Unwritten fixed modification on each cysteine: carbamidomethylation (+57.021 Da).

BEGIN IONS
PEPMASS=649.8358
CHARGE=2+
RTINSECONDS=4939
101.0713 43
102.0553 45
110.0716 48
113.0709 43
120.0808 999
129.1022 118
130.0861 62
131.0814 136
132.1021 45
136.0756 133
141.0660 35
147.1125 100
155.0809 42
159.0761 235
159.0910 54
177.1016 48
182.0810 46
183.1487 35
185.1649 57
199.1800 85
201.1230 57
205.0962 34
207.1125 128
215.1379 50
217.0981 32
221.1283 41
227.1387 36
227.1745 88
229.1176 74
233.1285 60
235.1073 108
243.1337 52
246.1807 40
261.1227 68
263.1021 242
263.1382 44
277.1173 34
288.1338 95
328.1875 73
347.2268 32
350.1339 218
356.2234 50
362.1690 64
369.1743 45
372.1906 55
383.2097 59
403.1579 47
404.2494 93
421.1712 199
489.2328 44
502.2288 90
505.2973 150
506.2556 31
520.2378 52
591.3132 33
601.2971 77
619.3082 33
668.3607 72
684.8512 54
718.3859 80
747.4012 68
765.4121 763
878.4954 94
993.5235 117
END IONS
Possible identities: {"ASFDLPYTGTVK": "99%"}
PTMs: none; Elemental formula: C60H91N13O19; Monoisotopic mass: 1297.6554 Da; Error: +1.3 ppm; Stretches of unproven order: A1-S2
Labelled peaks: immonium F at 120.0808; y1-H2O at 129.1022; y1-NH3 at 130.0861; a2 at 131.0814; immonium Y at 136.0756; b2-H2O at 141.0660; y1 at 147.1125; b2 at 159.0761; int(TV) at 201.1230; int(SF-CO) at 207.1125; int(SF-H2O) at 217.0981; int(DL) at 229.1176; int(PY-CO) at 233.1285; int(SF) at 235.1073; y2 at 246.1807; int(PY) at 261.1227; int(FD) at 263.1021; b3-H2O at 288.1338; y3 at 347.2268; int(SFD) at 350.1339; int(PYT) at 362.1690; y7^2 at 383.2097; b4-H2O at 403.1579; y4 at 404.2494; b4 at 421.1712; int(DLPY) at 489.2328; y5 at 505.2973; int(PYTGT) at 520.2378; int(PYTGTV) at 619.3082; y6 at 668.3607; y7-H2O at 747.4012; y7 at 765.4121; y8 at 878.4954; y9 at 993.5235

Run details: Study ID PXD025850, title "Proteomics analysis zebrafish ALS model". The biological material was derived from Danio rerio. Larvae lysed, TCA/acetone precipitation, urea, DTT reduction, iodoacetamide alkylation, trypsin digestion, C18 ZipTip cleanup; Easy-nLC II nanoLC on C18 column coupled to Q Exactive, data-dependent top17, 140 min gradient. Protease: trypsin. Instrument: Q Exactive.